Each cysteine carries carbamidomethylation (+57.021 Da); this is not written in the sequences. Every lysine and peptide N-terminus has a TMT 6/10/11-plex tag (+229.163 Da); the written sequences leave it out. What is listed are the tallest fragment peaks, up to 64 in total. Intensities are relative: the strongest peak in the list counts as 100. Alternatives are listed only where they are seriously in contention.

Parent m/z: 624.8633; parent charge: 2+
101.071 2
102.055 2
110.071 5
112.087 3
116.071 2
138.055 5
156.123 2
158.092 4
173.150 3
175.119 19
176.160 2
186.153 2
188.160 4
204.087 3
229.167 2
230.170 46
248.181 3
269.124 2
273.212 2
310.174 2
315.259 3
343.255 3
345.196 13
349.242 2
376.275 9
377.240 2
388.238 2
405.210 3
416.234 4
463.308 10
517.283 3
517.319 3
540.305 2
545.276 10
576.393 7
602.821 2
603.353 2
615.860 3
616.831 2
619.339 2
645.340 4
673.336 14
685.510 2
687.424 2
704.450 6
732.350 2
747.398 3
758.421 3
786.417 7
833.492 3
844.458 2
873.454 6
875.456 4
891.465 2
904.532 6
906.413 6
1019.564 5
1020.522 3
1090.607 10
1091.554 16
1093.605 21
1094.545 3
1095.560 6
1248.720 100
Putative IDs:
* DAEQLSK	near certain
Mods: only the fixed ones
Precursor error: -0.5 ppm
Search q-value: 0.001
Protein: Dual specificity protein phosphatase 22 (DUSP22, Q9NRW4)
Protein's organism: Homo sapiens
Matched peaks:
mz,ion
101.071,imm(Q)
102.055,imm(E)
230.170,tag ion
345.196,b1
376.275,y1
388.238,a2
416.234,b2
463.308,y2
517.283,a3
545.276,b3
576.393,y3
615.860,precursor-18^2
645.340,a4
673.336,b4
687.424,y4-17
704.450,y4
758.421,a5
786.417,b5
833.492,y5
873.454,b6
904.532,y6
1248.720,precursor

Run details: The specimen is from Homo sapiens. Conditions of this sample: material: esophageal biopsy; multiplexed: Barrett's esophagus, paired adjacent normal and non-Barrett's control biopsies. Proteins were proteolysed with trypsin. The mass spectrometer used for acquisition was Q Exactive HF-X. The peak lists were processed by MaxQuant, which moves fragments of known charge to their 1+ m/z.